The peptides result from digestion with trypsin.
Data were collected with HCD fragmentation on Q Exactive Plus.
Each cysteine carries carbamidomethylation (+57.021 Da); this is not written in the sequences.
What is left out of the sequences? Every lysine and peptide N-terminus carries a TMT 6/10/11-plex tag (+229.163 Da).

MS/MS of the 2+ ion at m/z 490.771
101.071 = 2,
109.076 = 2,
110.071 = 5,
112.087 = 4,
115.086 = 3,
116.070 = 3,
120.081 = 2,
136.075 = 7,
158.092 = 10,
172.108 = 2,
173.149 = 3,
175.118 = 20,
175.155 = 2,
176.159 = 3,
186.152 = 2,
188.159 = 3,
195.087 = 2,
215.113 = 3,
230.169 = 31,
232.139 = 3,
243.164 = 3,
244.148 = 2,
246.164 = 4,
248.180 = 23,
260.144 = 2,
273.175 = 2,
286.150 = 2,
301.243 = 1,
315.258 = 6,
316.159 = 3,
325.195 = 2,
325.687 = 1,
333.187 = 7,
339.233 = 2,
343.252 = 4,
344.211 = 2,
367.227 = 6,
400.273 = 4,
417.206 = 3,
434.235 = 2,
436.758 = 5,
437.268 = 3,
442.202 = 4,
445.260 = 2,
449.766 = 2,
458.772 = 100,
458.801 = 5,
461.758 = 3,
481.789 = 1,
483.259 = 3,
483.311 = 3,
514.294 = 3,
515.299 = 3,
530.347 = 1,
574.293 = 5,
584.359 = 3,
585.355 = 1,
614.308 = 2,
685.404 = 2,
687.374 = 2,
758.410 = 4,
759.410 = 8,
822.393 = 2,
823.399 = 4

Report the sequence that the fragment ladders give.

Precursor m/z 490.771 at 2+ works out to 979.527 Da neutral mass.

y series | from C-terminus | start H2O + H+ (19.018):
y1 175.118: +156.100 = R
y2 232.139: +57.021 = G
y3 333.187: +101.048 = T
y4 434.235: +101.048 = T
From the end of the y ladder to the whole peptide (MH+): 546.30 = a gap, perhaps M + W, after taking off the terminal +229.16

The b ladder begins at 1.007 (a proton) and is read from the N-terminus:
b1 343.252: +342.245 = L/I with the terminal +229.16
b2 400.273: +57.021 = G

Joining the ladders at b 400.273 and y 434.235: 147.03 = M(+15.99)

Record: peptide LGM(+15.99)TTGR, matched; mass 979.532 Da, calculated. The steps do not tell L from I, so the letters chosen there are not shown by the ladders.

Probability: 99%
Matched peaks: 175.118 -> y1; 232.139 -> y2; 333.187 -> y3; 434.235 -> y4; 343.252 -> b1; 400.273 -> b2; 158.092 -> y1-NH3; 215.113 -> y2-NH3; 316.159 -> y3-NH3; 417.206 -> y4-NH3; 574.293 -> y6-CH4SO; 483.311 -> b3-CH4SO; 584.359 -> b4-CH4SO; 685.404 -> b5-CH4SO; 315.258 -> a1; 458.772 -> parent-CH4SO(2+); 112.087 -> imm(R-NH3); 230.169 -> intact tag